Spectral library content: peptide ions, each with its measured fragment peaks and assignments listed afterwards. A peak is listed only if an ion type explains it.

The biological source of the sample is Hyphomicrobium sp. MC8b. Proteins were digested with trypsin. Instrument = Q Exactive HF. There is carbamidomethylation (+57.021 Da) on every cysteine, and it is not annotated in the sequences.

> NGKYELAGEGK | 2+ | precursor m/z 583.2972
84.081;433 [imm. K-NH3] 86.097;37 [imm. L/I] 87.056;31 [a1+] 129.102;999 [y1-H2O+] 130.086;91 [y1-NH3+] 136.077;61 [imm. Y]
147.113;91 [y1+] 172.071;85 [b2+] 186.123;270 [y2-H2O+] 187.071;46 [GE internal] 204.134;389 [y2+] 282.154;25 [b3-H2O+]
283.140;172 [b3-NH3+] 293.113;100 [YE internal] 300.167;24 [b3+] 315.166;104 [y3-H2O+] 333.178;27 [y3+] 390.199;206 [y4+]
446.204;35 [b4-NH3+] 461.234;193 [y5+] 463.227;36 [b4+] 574.321;163 [y6+] 685.347;32 [y7-H2O+] 703.360;129 [y7+]
866.427;216 [y8+]
Match confidence: confident, 99%